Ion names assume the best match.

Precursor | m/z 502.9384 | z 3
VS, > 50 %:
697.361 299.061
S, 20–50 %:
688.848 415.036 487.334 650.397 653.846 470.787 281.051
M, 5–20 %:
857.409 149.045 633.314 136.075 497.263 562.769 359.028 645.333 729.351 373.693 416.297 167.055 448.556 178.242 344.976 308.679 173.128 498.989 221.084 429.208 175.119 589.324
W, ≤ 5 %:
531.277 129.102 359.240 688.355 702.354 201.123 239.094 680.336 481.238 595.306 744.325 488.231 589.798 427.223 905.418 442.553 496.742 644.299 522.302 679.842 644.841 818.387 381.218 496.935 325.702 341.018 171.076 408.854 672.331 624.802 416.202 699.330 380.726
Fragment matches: {"416.297": "y(3) +LRK", "487.334": "y(4) +A", "650.397": "y(5) +Y", "325.702": "y(5)^2", "589.324": "y(9)^2", "653.846": "y(10)^2 +E", "697.361": "y(11)^2 +S", "201.123": "b(2) +LS", "729.351": "b(6)", "857.409": "b(7) +Q", "429.208": "b(7)^2", "129.102": "y(1)-H2O", "381.218": "y(6)-NH3^2", "644.841": "y(10)-H2O^2", "645.333": "y(10)-NH3^2", "688.355": "y(11)-H2O^2", "688.848": "y(11)-NH3^2", "672.331": "b(11)-NH3^2", "173.128": "a(2)", "496.935": "prec-H2O^3", "497.263": "prec-NH3^3", "136.075": "immonium Y"}
Putative IDs:
1) LSERENQYALRK: 99%
Molecular formula: C64H107N21O21; Share of listed intensity explained: 50%; Protein match: Laminin subunit alpha-4 (LAMA4, Q16363); Location: 325-336; Taxon: Homo sapiens; Residues the ladder does not order: R4-N6, L10-K12

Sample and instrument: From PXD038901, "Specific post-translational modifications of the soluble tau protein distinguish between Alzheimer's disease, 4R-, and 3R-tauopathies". The sample is from Homo sapiens. Conditions of this sample: material: post mortem brain cortex. Proteolysis: trypsin. Fragmentation by HCD; spectra measured on Orbitrap Fusion Lumos.